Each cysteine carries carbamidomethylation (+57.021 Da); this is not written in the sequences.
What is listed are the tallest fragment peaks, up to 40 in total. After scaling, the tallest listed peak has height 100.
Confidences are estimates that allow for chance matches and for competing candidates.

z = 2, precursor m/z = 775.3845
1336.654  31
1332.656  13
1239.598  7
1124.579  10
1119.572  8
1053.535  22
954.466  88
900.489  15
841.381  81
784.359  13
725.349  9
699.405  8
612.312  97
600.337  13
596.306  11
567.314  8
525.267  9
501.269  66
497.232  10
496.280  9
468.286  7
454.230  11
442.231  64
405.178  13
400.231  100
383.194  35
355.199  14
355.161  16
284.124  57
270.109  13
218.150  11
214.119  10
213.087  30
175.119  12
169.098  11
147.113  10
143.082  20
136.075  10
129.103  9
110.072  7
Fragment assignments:
175.119 y1 +R
400.231 y4 +PAG
612.312 y6 +PD
784.359 y8 +GD
841.381 y9 +G
954.466 y10 +L
1053.535 y11 +V
1124.579 y12 +A
1239.598 y13 +D
1336.654 y14 +P
143.082 b2 +AA
214.119 b3 +A
497.232 b6 +PDA
596.306 b7 +V
169.098 internal AP
213.087 internal PD
270.109 internal GDP
284.124 internal APD
355.161 internal AAPD
383.194 internal PDAV
496.280 internal PDAVL
Suggested sequence: AAAPDAVLGGDPDPAGR [0.99]
Precursor mass error: +0.8 ppm
Explained intensity: 69%
Backbone bonds with an ion: 11 of 16
Species: Streptomyces rimosus
Observed mass: 1548.754 Da
Stretches of unproven order: G10-D11, P12-D13, P14-G16

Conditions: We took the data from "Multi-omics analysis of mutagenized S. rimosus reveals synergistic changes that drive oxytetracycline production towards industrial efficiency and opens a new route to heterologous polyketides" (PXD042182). The biological material was derived from Streptomyces rimosus subsp. rimosus. Recorded for this sample: material: cells. Digestion of the proteins employed trypsin. The instrument was Q Exactive HF. Peaks come from MaxQuant's processed lists, in which most multiply charged fragments are given as 1+.